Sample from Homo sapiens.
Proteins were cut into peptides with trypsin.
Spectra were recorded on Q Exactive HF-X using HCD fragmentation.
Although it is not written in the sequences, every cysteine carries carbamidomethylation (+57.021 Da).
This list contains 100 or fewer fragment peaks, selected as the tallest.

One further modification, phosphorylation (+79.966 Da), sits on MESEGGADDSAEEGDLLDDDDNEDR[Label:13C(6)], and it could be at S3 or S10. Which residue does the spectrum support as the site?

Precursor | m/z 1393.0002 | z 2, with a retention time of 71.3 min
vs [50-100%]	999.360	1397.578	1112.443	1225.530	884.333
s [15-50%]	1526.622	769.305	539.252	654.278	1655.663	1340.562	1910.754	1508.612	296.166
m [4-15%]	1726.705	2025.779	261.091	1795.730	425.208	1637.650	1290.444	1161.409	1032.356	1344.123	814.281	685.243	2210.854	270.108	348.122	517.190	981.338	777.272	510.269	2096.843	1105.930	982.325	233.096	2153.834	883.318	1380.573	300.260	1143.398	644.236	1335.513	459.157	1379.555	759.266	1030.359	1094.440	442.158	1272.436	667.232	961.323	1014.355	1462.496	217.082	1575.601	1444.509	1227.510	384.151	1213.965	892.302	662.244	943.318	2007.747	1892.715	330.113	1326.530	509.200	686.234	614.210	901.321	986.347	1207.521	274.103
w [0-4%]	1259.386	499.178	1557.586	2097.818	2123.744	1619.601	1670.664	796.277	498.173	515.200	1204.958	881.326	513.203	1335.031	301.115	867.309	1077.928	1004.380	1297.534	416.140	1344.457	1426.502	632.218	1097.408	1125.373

S10 bears the modification, and the peptide is MESEGGADDS[Phospho]AEEGDLLDDDDNEDR[Label:13C(6)]. Evidence: b(3) at 348.122, b(8) at 777.272 and b(9) at 892.302. Fits S10. Does not fit S3.

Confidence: very high
Fragment annotation: {"internal-ES": 217.082, "a(2)": 233.096, "b(2)": 261.091, "internal-SEG": 274.103, "y(2)": 296.166, "internal-GGAD": 301.115, "b(3)-H2O": 330.113, "b(3)": 348.122, "y(3)": 425.208, "b(4)-H2O": 459.157, "y(4)": 539.252, "b(7)-H2O": 644.236, "y(5)": 654.278, "b(7)": 662.244, "b(8)-H2O": 759.266, "y(6)": 769.305, "b(8)": 777.272, "y(7)-NH3": 867.309, "y(7)": 884.333, "b(9)": 892.302, "b(10)-H3PO4": 961.323, "y(8)-NH3": 982.325, "y(8)": 999.360, "b(11)-H3PO4": 1032.356, "y(9)-H2O": 1094.440, "y(21)-H3PO4²⁺": 1105.930, "y(9)": 1112.443, "b(12)-H3PO4": 1161.409, "y(10)-H2O": 1207.521, "y(23)-H3PO4²⁺": 1213.965, "y(10)": 1225.530, "b(12)": 1259.386, "b(13)-H3PO4": 1290.444, "y(11)": 1340.562, "y(12)-H2O": 1379.555, "y(12)": 1397.578, "b(15)-H3PO4": 1462.496, "y(13)-H2O": 1508.612, "y(13)": 1526.622, "y(14)-H2O": 1637.650, "y(14)": 1655.663, "y(15)": 1726.705, "y(16)-H3PO4": 1795.730, "y(17)-H3PO4": 1910.754, "y(18)-H3PO4": 2025.779, "y(18)": 2123.744, "y(20)-H3PO4": 2153.834, "y(21)-H3PO4": 2210.854}